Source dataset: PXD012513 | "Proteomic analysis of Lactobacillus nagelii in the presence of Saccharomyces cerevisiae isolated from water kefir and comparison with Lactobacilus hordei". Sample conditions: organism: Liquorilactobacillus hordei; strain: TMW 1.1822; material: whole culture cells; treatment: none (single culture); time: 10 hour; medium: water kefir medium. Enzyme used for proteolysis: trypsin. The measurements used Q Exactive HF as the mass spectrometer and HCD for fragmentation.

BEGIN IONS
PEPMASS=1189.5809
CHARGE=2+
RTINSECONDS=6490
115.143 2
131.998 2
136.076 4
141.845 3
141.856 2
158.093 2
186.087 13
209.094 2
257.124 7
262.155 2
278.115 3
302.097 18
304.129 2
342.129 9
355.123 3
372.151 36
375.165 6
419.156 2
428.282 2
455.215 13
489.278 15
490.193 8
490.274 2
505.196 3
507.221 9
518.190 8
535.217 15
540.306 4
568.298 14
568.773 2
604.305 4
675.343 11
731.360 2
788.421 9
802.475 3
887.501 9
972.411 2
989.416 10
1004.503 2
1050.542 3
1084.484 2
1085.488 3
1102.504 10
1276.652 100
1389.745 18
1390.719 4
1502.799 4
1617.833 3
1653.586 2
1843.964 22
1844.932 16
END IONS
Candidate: NAADYPEDLLPEYVIADSQVR - 0.99
PTMs: none
Mass error: +1.5 ppm
Bonds covered: 14 of 20
Source protein: Glycine--tRNA ligase beta subunit (glyS, A0A3S6QPF7)
Protein's organism: Liquorilactobacillus hordei
Observed mass: 2377.147 Da
Stretches of unproven order: N1-A2, P6-E7, P11-E12, S18-R21
Peak assignments:
136.076  imm. Y
158.093  a(2)
186.087  b(2)
257.124  b(3)
342.129  internal PED
355.123  b(4)-NH3
372.151  b(4)
455.215  internal PEDL
489.278  y(4)
505.196  internal DYPE
507.221  a(5)
518.190  b(5)-NH3
535.217  b(5)
568.298  internal PEDLL
604.305  y(5)
675.343  y(6)
788.421  y(7)
887.501  y(8)
972.411  b(9)-NH3
989.416  b(9)
1050.542  y(9)
1084.484  b(10)-H2O
1085.488  b(10)-NH3
1102.504  b(10)
1276.652  y(11)
1389.745  y(12)
1502.799  y(13)
1617.833  y(14)
1843.964  y(16)